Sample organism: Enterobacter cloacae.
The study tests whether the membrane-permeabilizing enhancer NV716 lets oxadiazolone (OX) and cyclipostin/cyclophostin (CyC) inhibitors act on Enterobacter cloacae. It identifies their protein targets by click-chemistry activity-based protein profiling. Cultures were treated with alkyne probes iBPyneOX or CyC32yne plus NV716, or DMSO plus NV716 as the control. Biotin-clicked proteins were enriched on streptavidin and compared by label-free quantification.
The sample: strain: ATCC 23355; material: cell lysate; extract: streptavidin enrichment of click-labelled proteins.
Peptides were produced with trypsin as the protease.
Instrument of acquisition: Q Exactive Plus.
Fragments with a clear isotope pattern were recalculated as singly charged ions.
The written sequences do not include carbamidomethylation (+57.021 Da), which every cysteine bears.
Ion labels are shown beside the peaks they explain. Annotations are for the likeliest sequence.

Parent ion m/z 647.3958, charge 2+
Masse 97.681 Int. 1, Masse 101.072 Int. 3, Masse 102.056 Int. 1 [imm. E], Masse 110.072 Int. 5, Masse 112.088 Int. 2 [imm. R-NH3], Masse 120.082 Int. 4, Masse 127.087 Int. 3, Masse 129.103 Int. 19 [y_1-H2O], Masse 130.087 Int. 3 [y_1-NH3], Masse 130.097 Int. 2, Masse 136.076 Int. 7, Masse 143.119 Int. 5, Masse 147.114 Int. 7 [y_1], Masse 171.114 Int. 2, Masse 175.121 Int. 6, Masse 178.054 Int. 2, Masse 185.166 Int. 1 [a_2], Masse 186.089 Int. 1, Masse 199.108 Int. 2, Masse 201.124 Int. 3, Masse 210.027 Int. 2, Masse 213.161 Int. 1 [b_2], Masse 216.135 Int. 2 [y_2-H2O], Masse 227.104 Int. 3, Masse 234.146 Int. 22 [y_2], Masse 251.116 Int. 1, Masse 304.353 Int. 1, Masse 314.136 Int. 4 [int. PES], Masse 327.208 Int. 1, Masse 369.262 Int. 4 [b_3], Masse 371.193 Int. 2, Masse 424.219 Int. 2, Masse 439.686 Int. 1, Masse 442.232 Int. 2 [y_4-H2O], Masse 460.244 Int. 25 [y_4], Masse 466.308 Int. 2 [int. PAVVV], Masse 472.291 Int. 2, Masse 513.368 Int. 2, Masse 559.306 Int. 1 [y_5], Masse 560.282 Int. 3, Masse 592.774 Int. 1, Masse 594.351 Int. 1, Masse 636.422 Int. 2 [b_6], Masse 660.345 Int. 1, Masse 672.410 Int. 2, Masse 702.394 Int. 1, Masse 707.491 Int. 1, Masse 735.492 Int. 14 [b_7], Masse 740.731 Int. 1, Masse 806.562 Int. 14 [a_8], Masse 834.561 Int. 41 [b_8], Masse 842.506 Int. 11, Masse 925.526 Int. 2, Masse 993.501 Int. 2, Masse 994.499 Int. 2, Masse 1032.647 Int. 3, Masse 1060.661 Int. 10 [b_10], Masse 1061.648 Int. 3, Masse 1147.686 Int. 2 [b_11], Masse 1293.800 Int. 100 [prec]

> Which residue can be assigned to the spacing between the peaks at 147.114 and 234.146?
Here the gap is 87.032, a match for serine (S) with its residue mass of 87.032.

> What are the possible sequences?
VLRPAVVVPESK [secure]